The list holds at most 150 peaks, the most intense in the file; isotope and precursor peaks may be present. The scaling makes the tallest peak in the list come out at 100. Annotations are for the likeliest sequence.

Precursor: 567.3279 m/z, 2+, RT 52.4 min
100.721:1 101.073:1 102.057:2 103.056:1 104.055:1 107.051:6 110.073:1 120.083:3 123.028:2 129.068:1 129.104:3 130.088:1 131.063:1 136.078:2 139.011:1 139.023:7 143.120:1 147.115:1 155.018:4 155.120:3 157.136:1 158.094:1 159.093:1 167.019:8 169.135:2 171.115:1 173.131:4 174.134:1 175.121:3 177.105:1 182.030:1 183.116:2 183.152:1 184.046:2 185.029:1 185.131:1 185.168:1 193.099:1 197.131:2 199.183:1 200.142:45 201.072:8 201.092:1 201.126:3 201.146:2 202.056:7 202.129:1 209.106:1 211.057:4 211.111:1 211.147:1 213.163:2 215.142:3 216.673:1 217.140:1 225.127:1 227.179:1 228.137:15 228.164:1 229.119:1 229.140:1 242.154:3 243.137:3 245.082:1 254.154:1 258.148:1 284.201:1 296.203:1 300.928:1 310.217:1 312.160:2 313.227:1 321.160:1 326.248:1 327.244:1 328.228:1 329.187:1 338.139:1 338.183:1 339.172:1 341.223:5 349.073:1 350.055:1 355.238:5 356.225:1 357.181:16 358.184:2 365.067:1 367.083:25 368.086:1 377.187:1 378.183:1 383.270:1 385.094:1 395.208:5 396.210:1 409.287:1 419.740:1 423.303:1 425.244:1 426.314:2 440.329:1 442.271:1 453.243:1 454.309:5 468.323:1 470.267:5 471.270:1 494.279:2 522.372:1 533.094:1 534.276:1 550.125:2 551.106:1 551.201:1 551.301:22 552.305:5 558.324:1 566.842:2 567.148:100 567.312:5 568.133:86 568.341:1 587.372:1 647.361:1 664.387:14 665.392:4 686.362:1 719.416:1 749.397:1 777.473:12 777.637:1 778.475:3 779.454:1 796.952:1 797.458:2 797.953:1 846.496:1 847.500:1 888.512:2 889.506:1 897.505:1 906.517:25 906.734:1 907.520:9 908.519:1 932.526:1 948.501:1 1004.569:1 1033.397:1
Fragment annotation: 200.142 (a2); 906.517 (y8); 551.301 (y5); 357.181 (b3); 228.137 (b2); 664.387 (y6); 777.473 (y7); 907.520 (y8 isotope); 395.208 (y3); 470.267 (b4); 552.305 (y5 isotope); 665.392 (y6 isotope); 175.121 (y1); 778.475 (y7 isotope); 243.137 (LE internal); 215.142 (LE-CO internal); 494.279 (y4); 102.057 (imm E); 358.184 (b3 isotope); 888.512 (y8-H2O); 136.078 (imm Y); 378.183 (y3-NH3); 558.324 (precursor-H2O^2+); 199.183 (LI-CO internal); 534.276 (y5-NH3); 471.270 (b4 isotope); 356.225 (LEL internal); 284.201 (LIG internal); 227.179 (LI internal); 229.140 (b2 isotope); 329.187 (a3); 908.519 (y8 2nd isotope); 442.271 (a4); 339.172 (b3-H2O); 647.361 (y6-NH3); 377.187 (GVGY internal); 321.160 (y2-NH3); 158.094 (y1-NH3); 171.115 (IG internal); 383.270 (LIGV internal); 225.127 (LE-H2O internal); 338.183 (y2); 396.210 (y3 isotope); 143.120 (IG-CO internal)
Match: [+57.0215]-GLELIGVGYR - 70%; or another sequence or form - 30%
Measured neutral mass: 1132.641 Da

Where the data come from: Experimental condition: material: bacterial cells; medium: meat simulation medium; time: exponential growth phase. Protease: trypsin. Run on Q Exactive HF-X, fragmented with HCD.